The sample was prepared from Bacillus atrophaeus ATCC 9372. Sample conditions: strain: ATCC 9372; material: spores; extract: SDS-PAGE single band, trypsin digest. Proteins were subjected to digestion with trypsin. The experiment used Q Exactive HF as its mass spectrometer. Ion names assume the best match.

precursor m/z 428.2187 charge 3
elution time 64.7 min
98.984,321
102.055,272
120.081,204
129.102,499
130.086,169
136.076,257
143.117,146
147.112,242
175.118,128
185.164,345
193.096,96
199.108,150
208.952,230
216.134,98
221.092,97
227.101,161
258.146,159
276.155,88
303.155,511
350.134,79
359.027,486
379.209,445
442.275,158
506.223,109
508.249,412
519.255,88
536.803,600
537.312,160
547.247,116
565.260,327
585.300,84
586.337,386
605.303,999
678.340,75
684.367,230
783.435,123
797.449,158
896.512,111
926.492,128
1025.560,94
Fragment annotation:
mz,ion
175.118,y1 +R
379.209,y3 +FG
508.249,y4 +E
605.303,y5 +P
303.155,y5++
216.134,b2 +SK
565.260,b5 +GYE
678.340,b6 +I
199.108,b2-NH3
547.247,b5-H2O
350.134,internal GYE
102.055,imm E
120.081,imm F
136.076,imm Y
Interpretation: SKGYEIPEFGR
Conf.: 99%
Alternatives: -
Molecular formula: C58H87N15O18 | Mass error: -0.8 ppm | Bonds covered: 6 of 10 | Protein match: DNA gyrase subunit A (gyrA, A0ABM5M3A3) | Protein positions: 569-579 | Measured neutral mass: 1281.634 Da | Residues whose order the peaks leave open: S1-K2, G3-E5, F9-G10